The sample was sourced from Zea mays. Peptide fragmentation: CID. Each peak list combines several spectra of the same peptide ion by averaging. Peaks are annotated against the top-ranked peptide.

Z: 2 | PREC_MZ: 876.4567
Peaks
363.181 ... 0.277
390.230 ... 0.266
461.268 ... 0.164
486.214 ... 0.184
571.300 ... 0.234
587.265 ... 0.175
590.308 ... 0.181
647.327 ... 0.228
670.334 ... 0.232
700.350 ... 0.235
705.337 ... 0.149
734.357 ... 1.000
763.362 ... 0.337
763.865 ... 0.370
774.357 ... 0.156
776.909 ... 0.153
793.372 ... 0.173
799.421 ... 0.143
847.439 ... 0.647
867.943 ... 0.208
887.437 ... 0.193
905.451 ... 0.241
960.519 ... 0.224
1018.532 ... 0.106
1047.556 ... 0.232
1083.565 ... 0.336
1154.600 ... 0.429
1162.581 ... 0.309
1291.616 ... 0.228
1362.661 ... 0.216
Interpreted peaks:
363.18 → y3 +SEK
647.33 → y6 +NAV
734.36 → y7 +S
847.44 → y8 +I
960.52 → y9 +L
1047.56 → y10 +S
1162.58 → y11 +D
1291.62 → y12 +E
1362.66 → y13 +A
763.36 → y14++ +Y
390.23 → b3 +LLY
461.27 → b4 +A
590.31 → b5 +E
705.34 → b6 +D
905.45 → b8 +SL
1018.53 → b9 +I
774.36 → b7-H2O
887.44 → b8-H2O
867.94 → parent-NH3++
763.87 → y14++ iso1
Peptide: LLYAEDSLISNAVSEK [0.99]
Mods: none
Calculated monoisotopic mass: 1750.8989 Da
Explained intensity: 71%
Bond coverage: 10 of 15
Order not fixed by the main ion series: N11-V13, S14-K16